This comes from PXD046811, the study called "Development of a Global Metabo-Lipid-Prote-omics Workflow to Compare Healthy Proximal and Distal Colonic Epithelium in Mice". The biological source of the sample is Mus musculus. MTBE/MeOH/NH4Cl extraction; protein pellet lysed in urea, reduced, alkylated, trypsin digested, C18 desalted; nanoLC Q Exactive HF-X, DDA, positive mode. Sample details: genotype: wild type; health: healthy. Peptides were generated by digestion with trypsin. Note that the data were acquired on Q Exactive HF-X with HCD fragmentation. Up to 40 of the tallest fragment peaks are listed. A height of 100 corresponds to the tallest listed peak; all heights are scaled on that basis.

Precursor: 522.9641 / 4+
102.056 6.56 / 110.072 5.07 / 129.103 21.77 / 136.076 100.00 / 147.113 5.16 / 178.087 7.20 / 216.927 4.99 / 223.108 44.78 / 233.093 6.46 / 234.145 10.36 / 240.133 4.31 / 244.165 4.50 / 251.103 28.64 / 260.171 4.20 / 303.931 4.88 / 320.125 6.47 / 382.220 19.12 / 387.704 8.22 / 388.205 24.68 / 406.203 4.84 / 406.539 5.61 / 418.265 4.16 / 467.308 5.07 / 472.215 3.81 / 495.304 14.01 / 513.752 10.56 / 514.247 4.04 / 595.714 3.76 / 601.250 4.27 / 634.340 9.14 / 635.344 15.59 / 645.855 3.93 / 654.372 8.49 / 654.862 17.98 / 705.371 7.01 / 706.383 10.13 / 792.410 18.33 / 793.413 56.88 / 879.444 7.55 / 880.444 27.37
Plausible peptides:
1) RGPALEDC[Carbamidomethyl]DC[Carbamidomethyl]AQDEHC[Carbamidomethyl]R: 0.90
Formula: C79H125N29O32S3; Theoretical neutral mass: 2087.8208 Da; Intensity explained: 11%; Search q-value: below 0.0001; Organism: Mus musculus; Measured neutral mass: 2087.827 Da; Order not shown by the fragments: R1-A4, E6-C8, D9-D13, H15-R17
Peak identities:
102.056	immonium E
110.072	immonium H
382.220	b4
467.308	a5
472.215	y3
495.304	b5
595.714	y9^2
601.250	y4
Probably mixed in: YSSASEAISK (2+, m/z 521.76): y1 147.113, y2 234.145, b2 251.103, y4 418.265, y6 634.340, y8 792.410, y9 879.444